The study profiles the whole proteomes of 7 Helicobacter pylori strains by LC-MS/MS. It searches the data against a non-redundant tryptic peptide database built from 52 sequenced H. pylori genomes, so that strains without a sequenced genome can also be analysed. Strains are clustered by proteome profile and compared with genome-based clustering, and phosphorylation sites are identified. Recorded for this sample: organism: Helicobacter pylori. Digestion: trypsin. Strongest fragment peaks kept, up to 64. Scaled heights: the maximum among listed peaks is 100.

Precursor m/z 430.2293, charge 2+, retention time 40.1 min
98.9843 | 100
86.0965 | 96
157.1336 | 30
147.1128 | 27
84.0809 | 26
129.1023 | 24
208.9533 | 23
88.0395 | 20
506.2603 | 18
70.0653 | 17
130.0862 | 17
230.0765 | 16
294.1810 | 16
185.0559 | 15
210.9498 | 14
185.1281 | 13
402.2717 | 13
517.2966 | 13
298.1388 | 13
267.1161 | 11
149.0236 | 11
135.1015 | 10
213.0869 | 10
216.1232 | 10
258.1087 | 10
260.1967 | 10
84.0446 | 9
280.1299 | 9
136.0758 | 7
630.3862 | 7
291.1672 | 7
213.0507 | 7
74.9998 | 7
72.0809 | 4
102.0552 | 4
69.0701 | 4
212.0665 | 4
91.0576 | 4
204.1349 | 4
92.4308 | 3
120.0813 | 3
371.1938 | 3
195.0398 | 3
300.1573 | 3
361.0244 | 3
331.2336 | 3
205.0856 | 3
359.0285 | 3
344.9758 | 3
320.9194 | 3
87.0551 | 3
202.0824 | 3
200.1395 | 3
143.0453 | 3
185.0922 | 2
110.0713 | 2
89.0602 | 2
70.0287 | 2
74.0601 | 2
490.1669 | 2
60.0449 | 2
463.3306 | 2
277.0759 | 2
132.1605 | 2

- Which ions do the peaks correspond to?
  immonium K-17 at 84.0809, immonium L/I at 86.0965, immonium N at 87.0551, a(1) at 88.0395, y(1)-18 at 129.1023, y(1)-17 at 130.0862, y(1) at 147.1128, a(2) at 202.0824, b(2)-18 at 212.0665, b(2)-17 at 213.0507, b(2) at 230.0765, internal DAA at 258.1087, y(2) at 260.1967, internal IDA at 300.1573, y(3) at 331.2336, internal IDAA at 371.1938, y(4) at 402.2717, y(5) at 517.2966, y(6) at 630.3862

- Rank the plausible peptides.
  DNIDAAIK
Match confidence: very high
Next best: none